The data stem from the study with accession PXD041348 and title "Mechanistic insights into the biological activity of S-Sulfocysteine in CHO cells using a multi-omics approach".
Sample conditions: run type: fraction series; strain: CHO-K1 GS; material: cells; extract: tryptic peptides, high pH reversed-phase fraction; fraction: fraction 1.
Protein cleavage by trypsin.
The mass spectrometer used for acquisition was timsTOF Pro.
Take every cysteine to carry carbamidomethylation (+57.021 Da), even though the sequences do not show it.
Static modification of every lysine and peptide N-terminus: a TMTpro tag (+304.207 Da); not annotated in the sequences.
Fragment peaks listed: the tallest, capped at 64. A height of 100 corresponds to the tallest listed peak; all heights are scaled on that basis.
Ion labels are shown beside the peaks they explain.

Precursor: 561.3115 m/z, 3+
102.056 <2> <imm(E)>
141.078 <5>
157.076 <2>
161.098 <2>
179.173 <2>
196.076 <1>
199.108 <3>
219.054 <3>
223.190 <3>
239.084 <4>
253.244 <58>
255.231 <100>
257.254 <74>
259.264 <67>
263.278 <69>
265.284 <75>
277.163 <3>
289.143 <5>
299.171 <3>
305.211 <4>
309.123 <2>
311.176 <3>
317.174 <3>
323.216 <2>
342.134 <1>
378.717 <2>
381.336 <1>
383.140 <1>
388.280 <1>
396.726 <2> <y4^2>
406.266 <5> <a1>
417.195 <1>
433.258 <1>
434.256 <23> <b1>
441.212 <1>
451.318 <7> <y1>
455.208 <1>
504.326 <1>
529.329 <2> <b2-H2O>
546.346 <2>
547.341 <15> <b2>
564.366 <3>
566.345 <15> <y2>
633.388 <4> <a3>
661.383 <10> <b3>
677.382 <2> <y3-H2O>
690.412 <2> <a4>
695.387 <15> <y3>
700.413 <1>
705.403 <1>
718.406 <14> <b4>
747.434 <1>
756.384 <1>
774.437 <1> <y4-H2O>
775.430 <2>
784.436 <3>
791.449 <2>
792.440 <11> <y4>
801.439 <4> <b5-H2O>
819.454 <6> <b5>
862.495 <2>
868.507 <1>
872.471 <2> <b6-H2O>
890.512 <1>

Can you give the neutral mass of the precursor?
(m/z − 1.00728) × 3 = 1680.913 Da.

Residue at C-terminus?
Residue: lysine (K).

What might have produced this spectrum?
ELNGTAPEDK
Posterior probability: 0.99
Next best: none close

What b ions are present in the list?
b1, b2, b3, b4 and b5.